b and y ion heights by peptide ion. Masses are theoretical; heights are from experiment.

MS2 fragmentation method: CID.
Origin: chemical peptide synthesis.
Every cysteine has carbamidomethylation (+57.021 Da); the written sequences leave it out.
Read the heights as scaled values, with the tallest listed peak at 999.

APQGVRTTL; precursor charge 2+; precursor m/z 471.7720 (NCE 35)
132.10 1 y1
169.10 47 b2
233.15 19 y2
297.16 32 b3
305.18 25 b6++
334.20 12 y3
354.18 33 b4
355.70 10 b7++
406.22 197 b8++
436.25 999 y8++
453.25 65 b5
490.30 137 y4
589.37 74 y5
609.35 47 b6
646.39 556 y6
710.39 28 b7
774.45 283 y7
811.44 31 b8
871.50 8 y8

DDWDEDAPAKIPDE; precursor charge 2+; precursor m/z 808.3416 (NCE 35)
231.06 1 b2
263.09 19 y2
360.14 493 y3
385.21 1 y7++
417.14 8 b3
473.22 98 y4
478.24 1 y9++
532.17 14 b4
572.23 5 b10++
600.27 2 y11++
601.32 70 y5
628.78 7 b11++
661.21 34 b5
672.36 12 y6
677.30 28 b12++
693.31 42 y12++
734.82 47 b13++
769.41 388 y7
776.24 45 b6
840.45 60 y8
847.27 229 b7
944.33 7 b8
955.47 40 y9
1015.36 61 b9
1084.52 19 y10
1143.46 106 b10
1199.54 22 y11
1256.54 999 b11
1353.60 1 b12
1385.62 1 y12
1468.62 6 b13

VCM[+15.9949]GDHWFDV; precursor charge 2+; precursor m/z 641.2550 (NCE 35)
233.11 68 y2
260.11 64 b2
352.16 1 y5++
358.63 2 b6++
380.18 18 y3
407.14 9 b3
409.68 2 y6++
438.19 6 y7++
451.67 24 b7++
464.16 5 b4
511.71 161 y8++
525.20 133 b8++
566.26 40 y4
579.19 33 b5
582.72 999 b9++
591.72 182 y9++
703.32 29 y5
716.25 55 b6
818.35 25 y6
875.37 62 y7
902.33 87 b7
1022.40 155 y8
1049.40 281 b8
1164.42 41 b9
1182.43 16 y9

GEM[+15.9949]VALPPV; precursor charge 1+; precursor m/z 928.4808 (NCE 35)
312.19 327 y3
334.11 17 b3
425.28 27 y4
433.18 7 b4
496.31 4 y5
504.21 53 b5
595.38 3 y6
617.30 999 b6
714.35 42 b7
742.42 4 y7
811.40 9 b8
871.46 1 y8

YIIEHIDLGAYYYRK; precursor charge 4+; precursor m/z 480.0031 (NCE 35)
147.11 37 y1
152.11 1 y2++
156.10 8 y3+++
210.45 5 y4+++
233.64 24 y3++
277.15 999 b2
288.49 31 y6+++
303.21 22 y2
307.49 2 y7+++
315.17 79 y4++
328.67 53 b5++
345.19 28 y8+++
385.22 77 b6++
390.24 52 b3
396.71 134 y5++
421.22 171 y10+++
432.22 74 y6++
442.73 26 b7++
460.73 220 y7++
466.28 192 y3
499.27 28 b8++
509.92 547 y12+++
517.28 240 y8++
519.28 53 b4
547.62 63 y13+++
563.30 59 b10++
574.79 306 y9++
629.34 127 y4
631.33 504 y10++
644.83 11 b11++
656.34 110 b5
699.86 867 y11++
726.36 6 b12++
764.38 295 y12++
792.40 47 y5
863.44 14 y6
884.45 9 b7
920.46 5 y7
997.54 1 b8
1033.55 5 y8
1054.56 2 b9
1125.59 24 b10
1148.57 1 y9
1288.66 3 b11

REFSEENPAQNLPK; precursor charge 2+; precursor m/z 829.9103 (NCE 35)
244.17 128 y2
286.15 13 b2
357.25 56 y3
384.22 4 y7++
433.22 22 b3
441.25 7 y8++
446.69 21 b7++
471.29 76 y4
495.22 164 b8++
505.77 3 y9++
520.25 31 b4
530.74 58 b9++
570.29 8 y10++
594.77 88 b10++
599.35 46 y5
613.80 14 y11++
649.29 172 b5
651.79 253 b11++
670.39 30 y6
687.34 2 y12++
708.33 316 b12++
751.86 49 y13++
756.86 39 b13++
767.44 243 y7
778.34 290 b6
881.48 141 y8
892.38 818 b7
989.43 36 b8
1010.53 93 y9
1060.47 304 b9
1139.57 13 y10
1188.53 283 b10
1226.60 22 y11
1302.57 260 b11
1373.67 21 y12
1415.66 999 b12
1502.71 25 y13
1512.71 7 b13